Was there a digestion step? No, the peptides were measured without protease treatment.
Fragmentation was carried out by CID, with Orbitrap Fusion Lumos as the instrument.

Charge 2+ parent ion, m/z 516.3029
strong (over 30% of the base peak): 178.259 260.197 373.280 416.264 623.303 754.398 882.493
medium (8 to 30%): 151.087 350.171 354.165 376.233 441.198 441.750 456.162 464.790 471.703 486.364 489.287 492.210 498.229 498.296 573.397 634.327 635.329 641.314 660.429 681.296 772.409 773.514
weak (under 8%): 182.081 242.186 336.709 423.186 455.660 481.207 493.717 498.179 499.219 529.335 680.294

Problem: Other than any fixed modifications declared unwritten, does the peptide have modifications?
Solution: The answer is no.

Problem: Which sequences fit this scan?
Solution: EELSSILKL
P(correct): 99%
Competing matches: none found

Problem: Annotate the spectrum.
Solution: 260.197 = y2 | 373.280 = y3 | 486.364 = y4 | 573.397 = y5 | 660.429 = y6 | 773.514 = y7 | 772.409 = b7 | 242.186 = y2-H2O | 354.165 = b3-H2O | 441.198 = b4-H2O | 641.314 = b6-H2O | 754.398 = b7-H2O | 882.493 = b8-H2O | 441.750 = b8-H2O++

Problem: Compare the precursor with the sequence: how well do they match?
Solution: The error is +0.2 ppm, given a calculated m/z of 516.3028.

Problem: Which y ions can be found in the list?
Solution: y2, y3, y4, y5, y6 and y7.

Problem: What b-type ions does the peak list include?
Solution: b7.

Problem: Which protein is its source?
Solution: Interleukin-6 receptor subunit beta (IL6ST, P40189), residues 234 to 242.